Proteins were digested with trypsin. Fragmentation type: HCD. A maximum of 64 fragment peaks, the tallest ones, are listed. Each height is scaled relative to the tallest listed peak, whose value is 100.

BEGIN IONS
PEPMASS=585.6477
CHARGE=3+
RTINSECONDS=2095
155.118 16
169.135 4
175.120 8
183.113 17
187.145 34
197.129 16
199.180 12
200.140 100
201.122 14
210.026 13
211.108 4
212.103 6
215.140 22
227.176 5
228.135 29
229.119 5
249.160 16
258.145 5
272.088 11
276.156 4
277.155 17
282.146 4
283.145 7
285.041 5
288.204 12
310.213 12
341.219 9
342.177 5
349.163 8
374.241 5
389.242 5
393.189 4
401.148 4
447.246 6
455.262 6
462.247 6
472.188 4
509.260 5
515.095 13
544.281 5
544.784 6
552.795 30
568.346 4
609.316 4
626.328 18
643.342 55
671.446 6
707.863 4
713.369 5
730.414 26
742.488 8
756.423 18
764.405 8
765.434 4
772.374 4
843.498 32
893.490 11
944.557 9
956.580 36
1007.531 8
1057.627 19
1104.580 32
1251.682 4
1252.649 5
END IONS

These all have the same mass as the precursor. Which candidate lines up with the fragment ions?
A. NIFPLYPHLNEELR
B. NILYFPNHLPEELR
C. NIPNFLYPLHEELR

(B)
Compare the matched b and y ions: 5 for A, 14 for B and 7 for C.

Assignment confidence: confident, 99%
Ion assignments: 175.120 [y1]; 199.180 [int(IL-28)]; 200.140 [a2]; 211.108 [b2-17]; 212.103 [int(PN)]; 227.176 [int(IL)]; 228.135 [b2]; 249.160 [int(LY-28)]; 277.155 [int(LY)]; 288.204 [y2]; 341.219 [b3]; 349.163 [int(PNH)]; 447.246 [y7^2]; 462.247 [int(PNHL)]; 544.281 [y9-17^2]; 544.784 [y9-17^2 13C]; 552.795 [y9^2]; 626.328 [y10^2]; 643.342 [y5]; 707.863 [y11^2]; 756.423 [y6]; 764.405 [y12^2]; 893.490 [y7]; 1007.531 [y8]; 1104.580 [y9]
Probable co-eluting peptide: ITLLNNLIEK (2+), giving 215.140 [b2]; 276.156 [y2]; 389.242 [y3]; 730.414 [y6]; 843.498 [y7]; 956.580 [y8]; 1057.627 [y9]